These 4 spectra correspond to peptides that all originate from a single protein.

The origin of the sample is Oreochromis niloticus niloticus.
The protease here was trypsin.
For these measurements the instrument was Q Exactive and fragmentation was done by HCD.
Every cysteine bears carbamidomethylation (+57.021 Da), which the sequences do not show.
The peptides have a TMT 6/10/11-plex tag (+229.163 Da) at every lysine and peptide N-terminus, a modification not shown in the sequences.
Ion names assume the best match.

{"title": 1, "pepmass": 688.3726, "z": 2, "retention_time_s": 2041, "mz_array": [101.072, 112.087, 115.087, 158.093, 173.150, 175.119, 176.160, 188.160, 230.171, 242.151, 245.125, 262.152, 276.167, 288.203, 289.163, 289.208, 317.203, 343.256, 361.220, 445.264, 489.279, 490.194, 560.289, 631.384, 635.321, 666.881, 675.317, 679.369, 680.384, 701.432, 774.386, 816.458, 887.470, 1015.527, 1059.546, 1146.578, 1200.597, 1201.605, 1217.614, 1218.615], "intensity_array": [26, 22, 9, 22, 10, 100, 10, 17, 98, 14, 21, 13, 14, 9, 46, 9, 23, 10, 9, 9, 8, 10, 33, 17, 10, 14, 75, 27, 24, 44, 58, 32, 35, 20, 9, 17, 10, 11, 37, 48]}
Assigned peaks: y_1 (175.119), y_2 (262.152), y_3 (361.220), y_4 (489.279), y_6 (701.432), y_7 (816.458), y_9 (1059.546), b_1 (317.203), b_2 (445.264), b_3 (560.289), b_4 (675.317), b_5 (774.386), b_6 (887.470), b_7 (1015.527), y_1-NH3 (158.093), y_2-NH3 (245.125), a_1 (289.208), p-H2O(2+) (679.369), int(IQ) (242.151), Q immonium (101.072), R-NH3 immonium (112.087), intact tag (230.171)
Peptide: SQDDVIQVSR (firm)

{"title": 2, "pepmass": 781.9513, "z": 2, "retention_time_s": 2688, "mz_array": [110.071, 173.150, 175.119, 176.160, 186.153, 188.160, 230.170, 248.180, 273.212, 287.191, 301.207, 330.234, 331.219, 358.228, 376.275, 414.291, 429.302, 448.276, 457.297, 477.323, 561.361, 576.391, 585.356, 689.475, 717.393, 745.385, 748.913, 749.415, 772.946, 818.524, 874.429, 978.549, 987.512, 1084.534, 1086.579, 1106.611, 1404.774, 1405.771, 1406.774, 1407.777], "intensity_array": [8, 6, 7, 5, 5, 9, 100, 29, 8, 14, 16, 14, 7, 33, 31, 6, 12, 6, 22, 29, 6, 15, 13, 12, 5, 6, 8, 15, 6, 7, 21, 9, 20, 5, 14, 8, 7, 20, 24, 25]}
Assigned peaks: y_1 (376.275), y_2 (477.323), y_3 (576.391), y_4 (689.475), y_5 (818.524), y_6 (978.549), y_7 (1106.611), b_1 (287.191), b_2 (358.228), b_3 (457.297), b_4 (585.356), b_5 (745.385), b_6 (874.429), b_7 (987.512), b_8 (1086.579), a_2 (330.234), a_3 (429.302), a_5 (717.393), p-H2O(2+) (772.946), intact tag (230.170)
Peptide: GAVQCELVTK (firm)

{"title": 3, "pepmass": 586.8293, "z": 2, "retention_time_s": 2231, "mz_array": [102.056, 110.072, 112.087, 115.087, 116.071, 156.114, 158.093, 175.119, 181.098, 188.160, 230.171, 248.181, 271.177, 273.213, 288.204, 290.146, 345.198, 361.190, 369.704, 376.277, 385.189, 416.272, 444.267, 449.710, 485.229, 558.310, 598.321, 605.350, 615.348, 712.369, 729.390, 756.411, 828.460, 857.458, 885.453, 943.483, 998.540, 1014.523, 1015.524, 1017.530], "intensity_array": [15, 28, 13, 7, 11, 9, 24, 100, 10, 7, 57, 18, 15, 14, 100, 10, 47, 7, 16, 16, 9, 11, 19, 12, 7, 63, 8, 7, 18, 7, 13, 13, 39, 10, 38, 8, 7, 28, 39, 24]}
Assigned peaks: y_1 (175.119), y_2 (288.204), y_5 (615.348), y_6 (729.390), y_7 (828.460), b_1 (345.198), b_2 (444.267), b_3 (558.310), b_5 (756.411), b_6 (885.453), b_7 (998.540), y_1-NH3 (158.093), y_2-NH3 (271.177), y_5-NH3 (598.321), y_6-NH3 (712.369), a_2 (416.272), a_6 (857.458), E immonium (102.056), R-NH3 immonium (112.087), intact tag (230.171)
Peptide: DVNPTELR (firm)

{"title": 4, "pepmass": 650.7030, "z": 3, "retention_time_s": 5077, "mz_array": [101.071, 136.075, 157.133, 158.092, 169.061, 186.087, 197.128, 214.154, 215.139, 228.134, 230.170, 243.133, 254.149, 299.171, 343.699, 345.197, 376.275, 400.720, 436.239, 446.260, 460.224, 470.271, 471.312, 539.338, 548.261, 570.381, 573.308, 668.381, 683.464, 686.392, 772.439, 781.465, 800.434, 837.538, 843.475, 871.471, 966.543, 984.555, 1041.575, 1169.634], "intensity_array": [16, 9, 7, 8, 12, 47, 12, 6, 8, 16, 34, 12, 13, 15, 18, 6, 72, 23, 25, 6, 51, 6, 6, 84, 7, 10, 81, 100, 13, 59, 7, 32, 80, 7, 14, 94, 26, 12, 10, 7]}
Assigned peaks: y_1 (376.275), y_2 (539.338), y_3 (668.381), y_4 (781.465), y_6 (966.543), b_1 (345.197), b_2 (460.224), b_3 (573.308), b_4 (686.392), b_5 (800.434), b_6 (871.471), b_7 (984.555), b_8 (1041.575), b_9 (1169.634), y_5-H2O(2+) (446.260), a_5 (772.439), a_6 (843.475), int(NA-CO) (158.092), int(NA) (186.087), int(IE-CO) (215.139), int(LN) (228.134), int(IE) (243.133), int(LNA) (299.171), Q immonium (101.071), Y immonium (136.075), intact tag (230.170)
Peptide: DDILNAIGQIEYK (firm)

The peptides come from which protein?
Collagen type VI alpha 3 chain (COL6A3, A0A669BIT2).